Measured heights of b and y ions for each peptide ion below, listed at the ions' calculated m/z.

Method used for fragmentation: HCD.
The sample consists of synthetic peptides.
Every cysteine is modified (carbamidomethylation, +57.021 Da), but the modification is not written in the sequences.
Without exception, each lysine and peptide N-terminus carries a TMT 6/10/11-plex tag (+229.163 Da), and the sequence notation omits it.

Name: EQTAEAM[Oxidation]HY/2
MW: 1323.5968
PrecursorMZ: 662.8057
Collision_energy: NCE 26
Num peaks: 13
319.140 69 y2
359.213 4 b1
466.175 9 y3
487.271 5 b2
537.213 12 y4
572.269 72 b8 2+
588.319 6 b3
659.356 11 b4
666.255 3 y5
737.292 2 y6
788.399 37 b5
859.436 52 b6
1006.471 100 b7

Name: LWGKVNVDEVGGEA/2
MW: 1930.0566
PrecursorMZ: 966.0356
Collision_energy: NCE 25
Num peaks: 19
333.140 2 y4
343.254 11 b1
432.209 3 y5
529.334 6 b2
561.251 2 y6
628.400 11 b7 2+
685.913 71 b8 2+
750.435 40 b9 2+
794.912 3 y13 2+
799.969 86 b10 2+
828.480 34 b11 2+
856.990 25 b12 2+
921.512 100 b13 2+
1042.681 3 b5
1156.724 3 b6
1255.793 5 b7
1345.716 3 y11
1402.738 4 y12
1588.817 5 y13

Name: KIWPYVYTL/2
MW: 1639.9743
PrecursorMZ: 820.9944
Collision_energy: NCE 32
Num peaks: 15
132.102 1 y1
233.150 12 y2
396.213 3 y3
492.326 6 b4 2+
573.857 74 b5 2+
587.428 8 b1
623.392 100 b6 2+
700.512 10 b2
704.923 55 b7 2+
755.447 27 b8 2+
886.591 18 b3
941.477 1 y7
1146.708 7 b5
1245.776 10 b6
1408.839 3 b7

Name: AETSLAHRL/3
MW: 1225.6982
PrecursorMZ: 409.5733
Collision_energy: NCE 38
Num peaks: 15
132.102 2 y1
213.135 18 y3 2+
248.653 10 y4 2+
288.203 15 y2
301.207 40 b1
305.195 1 y5 2+
425.262 45 y3
430.250 65 b2
496.299 100 y4
531.298 50 b3
609.383 19 y5
618.330 52 b4
696.415 8 y6
731.414 4 b5
797.463 1 y7

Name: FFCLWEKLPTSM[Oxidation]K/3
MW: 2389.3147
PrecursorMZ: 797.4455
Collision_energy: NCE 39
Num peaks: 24
376.276 36 y1
377.239 45 b1
404.725 4 y5 2+
523.311 3 y2
524.307 20 b2
610.343 4 y3
639.896 6 y7 2+
684.338 22 b3
704.418 2 y8 2+
711.391 2 y4
735.404 100 b7 2+
791.946 69 b8 2+
808.444 21 y5
840.473 1 b9 2+
853.999 1 y10 2+
890.997 6 b10 2+
921.528 6 y6
934.015 2 y11 2+
934.513 3 b11 2+
983.501 9 b5
1007.549 4 y12 2+
1008.030 2 b12 2+
1112.544 12 b6
1469.802 2 b7

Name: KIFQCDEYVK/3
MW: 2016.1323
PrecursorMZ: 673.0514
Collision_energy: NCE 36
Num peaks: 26
294.218 25 b1 2+
350.760 26 b2 2+
376.276 84 y1
424.294 36 b3 2+
475.344 45 y2
488.323 36 b4 2+
568.339 16 b5 2+
587.428 18 b1
625.852 100 b6 2+
638.407 41 y3
690.373 73 b7 2+
700.512 9 b2
767.450 42 y4
771.905 39 b8 2+
821.439 14 b9 2+
847.581 9 b3
882.477 21 y5
975.639 8 b4
1042.508 29 y6
1170.566 12 y7
1250.697 11 b6
1317.635 15 y8
1379.739 6 b7
1430.719 6 y9
1542.803 6 b8
1641.871 5 b9

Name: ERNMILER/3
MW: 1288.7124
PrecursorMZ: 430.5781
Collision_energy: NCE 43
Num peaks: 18
175.119 100 y1
209.126 1 y3 2+
258.161 17 b2 2+
304.162 13 y2
315.182 26 b3 2+
359.213 16 b1
380.702 22 b4 2+
417.246 43 y3
437.244 12 b5 2+
466.261 5 y7 2+
493.786 5 b6 2+
515.314 2 b2
530.330 23 y4
629.357 1 b3
661.370 11 y5
760.397 5 b4
775.413 8 y6
873.481 2 b5

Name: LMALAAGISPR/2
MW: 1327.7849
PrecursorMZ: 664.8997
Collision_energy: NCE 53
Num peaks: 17
175.119 48 y1
272.172 36 y2
343.254 100 b1
359.204 15 y3
472.288 4 y4
474.295 84 b2
529.309 6 y5
545.332 92 b3
600.346 4 y6
658.416 53 b4
671.383 4 y7
729.453 35 b5
784.468 3 y8
800.490 9 b6
855.505 3 y9
857.512 7 b7
986.545 2 y10

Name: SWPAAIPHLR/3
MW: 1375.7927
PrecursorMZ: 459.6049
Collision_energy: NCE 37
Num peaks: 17
175.119 23 y1
213.135 8 y3 2+
261.661 17 y4 2+
288.203 11 y2
317.202 19 b1
318.203 2 y5 2+
425.262 19 y3
503.282 67 b2
522.315 100 y4
600.334 4 b3
635.399 7 y5
671.371 54 b4
706.436 14 y6
742.409 42 b5
777.473 5 y7
855.493 1 b6
874.526 1 y8

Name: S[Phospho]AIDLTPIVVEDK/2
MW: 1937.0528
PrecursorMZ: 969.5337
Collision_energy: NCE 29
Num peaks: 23
376.276 100 y1
397.169 33 b1
468.206 8 b2
491.303 24 y2
581.290 30 b3
620.345 24 y3
696.317 53 b4
719.414 22 y4
809.401 27 b5
818.482 19 y5
910.448 11 b6
931.566 3 y6
1028.619 98 y7
1120.585 5 b8
1129.667 27 y8
1219.654 5 b9
1242.751 34 y9
1318.722 4 b10
1357.778 22 y10
1447.765 3 b11
1470.862 8 y11
1541.899 10 y12
1562.792 8 b12

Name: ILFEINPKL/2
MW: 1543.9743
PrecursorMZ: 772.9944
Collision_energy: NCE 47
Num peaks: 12
343.254 100 b1
456.338 64 b2
489.360 11 y2
586.413 61 y3
603.407 33 b3
700.456 12 y4
732.449 46 b4
813.540 3 y5
845.533 7 b5
942.582 1 y6
959.576 5 b6
1089.651 1 y7